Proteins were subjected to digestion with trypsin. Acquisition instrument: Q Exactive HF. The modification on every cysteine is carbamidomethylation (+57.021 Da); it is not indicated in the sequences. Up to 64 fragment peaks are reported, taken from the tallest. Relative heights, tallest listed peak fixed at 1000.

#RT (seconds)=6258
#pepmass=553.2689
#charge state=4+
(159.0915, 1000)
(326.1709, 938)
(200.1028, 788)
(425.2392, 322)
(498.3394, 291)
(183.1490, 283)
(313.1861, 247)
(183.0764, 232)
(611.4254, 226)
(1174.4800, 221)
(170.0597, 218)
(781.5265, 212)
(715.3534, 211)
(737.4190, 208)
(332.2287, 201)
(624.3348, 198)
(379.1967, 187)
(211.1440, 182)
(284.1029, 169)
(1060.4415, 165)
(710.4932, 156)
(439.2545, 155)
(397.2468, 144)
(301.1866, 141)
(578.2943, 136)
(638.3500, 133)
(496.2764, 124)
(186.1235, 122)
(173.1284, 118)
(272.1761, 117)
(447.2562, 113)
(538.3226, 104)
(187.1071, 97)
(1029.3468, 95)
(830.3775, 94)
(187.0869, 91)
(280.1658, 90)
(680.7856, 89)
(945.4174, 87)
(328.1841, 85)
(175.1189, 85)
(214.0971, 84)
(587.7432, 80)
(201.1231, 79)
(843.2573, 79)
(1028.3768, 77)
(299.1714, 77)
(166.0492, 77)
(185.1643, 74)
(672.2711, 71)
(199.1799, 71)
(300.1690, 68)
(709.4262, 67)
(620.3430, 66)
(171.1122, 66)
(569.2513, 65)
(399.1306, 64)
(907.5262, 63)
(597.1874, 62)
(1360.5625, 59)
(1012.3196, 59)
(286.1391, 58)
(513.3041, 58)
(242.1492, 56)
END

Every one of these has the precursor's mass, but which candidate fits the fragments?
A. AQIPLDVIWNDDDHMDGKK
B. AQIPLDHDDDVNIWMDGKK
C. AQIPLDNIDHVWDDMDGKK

A, peptide AQIPLDVIWNDDDHMDGKK.

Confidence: very strong, 99%
Peak identities:
m/z 332.2287: y3
m/z 447.2562: y4
m/z 578.2943: y5
m/z 715.3534: y6
m/z 830.3775: y7
m/z 945.4174: y8
m/z 1060.4415: y9
m/z 1174.4800: y10
m/z 587.7432: y10(2+)
m/z 1360.5625: y11
m/z 680.7856: y11(2+)
m/z 200.1028: b2
m/z 313.1861: b3
m/z 638.3500: b6
m/z 737.4190: b7
m/z 672.2711: y11-17(2+)
m/z 183.0764: b2-17
m/z 620.3430: b6-18
m/z 709.4262: a7
m/z 183.1490: internal IP-28
m/z 186.1235: internal GK
m/z 211.1440: internal IP
m/z 242.1492: internal QI
m/z 272.1761: internal IW-28
m/z 300.1690: internal IW
m/z 326.1709: internal PLD
m/z 328.1841: internal LDV
m/z 425.2392: internal PLDV
m/z 439.2545: internal IPLD
m/z 538.3226: internal PLDVI
m/z 159.0915: imm(W)